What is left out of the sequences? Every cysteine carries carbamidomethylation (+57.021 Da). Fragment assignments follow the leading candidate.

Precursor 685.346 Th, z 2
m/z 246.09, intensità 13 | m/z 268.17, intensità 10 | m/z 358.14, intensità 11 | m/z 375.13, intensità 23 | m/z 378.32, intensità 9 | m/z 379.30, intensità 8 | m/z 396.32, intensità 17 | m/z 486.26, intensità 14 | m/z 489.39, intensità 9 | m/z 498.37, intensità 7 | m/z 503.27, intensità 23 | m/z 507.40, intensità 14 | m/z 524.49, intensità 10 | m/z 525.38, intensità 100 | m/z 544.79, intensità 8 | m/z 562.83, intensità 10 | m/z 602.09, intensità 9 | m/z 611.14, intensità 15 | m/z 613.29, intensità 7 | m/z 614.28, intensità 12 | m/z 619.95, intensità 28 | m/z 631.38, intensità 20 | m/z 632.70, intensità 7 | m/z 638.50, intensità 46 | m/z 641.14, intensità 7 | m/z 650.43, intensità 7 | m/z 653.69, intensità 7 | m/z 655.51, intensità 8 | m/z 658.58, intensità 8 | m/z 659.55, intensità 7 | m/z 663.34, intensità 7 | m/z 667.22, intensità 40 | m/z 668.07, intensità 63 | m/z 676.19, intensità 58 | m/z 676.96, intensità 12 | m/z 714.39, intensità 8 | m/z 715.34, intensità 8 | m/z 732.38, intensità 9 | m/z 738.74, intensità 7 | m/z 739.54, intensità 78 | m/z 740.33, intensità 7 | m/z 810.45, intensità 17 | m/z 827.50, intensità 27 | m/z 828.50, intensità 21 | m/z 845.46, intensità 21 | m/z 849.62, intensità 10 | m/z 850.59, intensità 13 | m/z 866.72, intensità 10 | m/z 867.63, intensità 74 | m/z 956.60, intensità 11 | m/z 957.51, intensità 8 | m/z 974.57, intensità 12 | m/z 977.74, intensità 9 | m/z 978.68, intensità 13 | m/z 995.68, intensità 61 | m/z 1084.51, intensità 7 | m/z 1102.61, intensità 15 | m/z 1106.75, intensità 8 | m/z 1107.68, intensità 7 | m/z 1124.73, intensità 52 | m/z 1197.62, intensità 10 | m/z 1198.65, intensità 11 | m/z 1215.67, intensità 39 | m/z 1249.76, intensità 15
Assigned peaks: b2 246.09; y2 268.17; b3-17 358.14; b3 375.13; y3-18 378.32; y3 396.32; b4-17 486.26; y8^2 498.37; b4 503.27; y4-18 507.40; y4 525.38; y9^2 562.83; b5-18 613.29; b5-17 614.28; y10^2 619.95; b5 631.38; y5 638.50; precursor-18^2 676.19; b6-18 714.39; b6-17 715.34; b6 732.38; y6 739.54; b7-18 827.50; b7 845.46; y7-18 849.62; y7-17 850.59; y7 867.63; b8-18 956.60; b8 974.57; y8 995.68; b9-18 1084.51; b9 1102.61; y9 1124.73; b10-18 1197.62; b10-17 1198.65; b10 1215.67
Candidates:
1) MNEQQTIEQIK[+8.0142]: very high
Molecular formula: C50[13C]6H96N14[15N]2O21S
Monoisotopic mass: 1368.6799 Da
Intensity explained: 71%
Cleavages seen: 10 of 10
From protein: Uncharacterized protein (NWMN_1768, A0A0H3KDM7)
Protein positions: 1-11
Organism: Staphylococcus aureus
Measured neutral mass: 1368.677 Da
Order not fixed by the main ion series: none

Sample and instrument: The sample was prepared from Staphylococcus aureus subsp. aureus str. Newman. Proteolytic enzyme: trypsin. The fragments were produced by CID. MS2 resolution: low (0.5 m/z tolerance).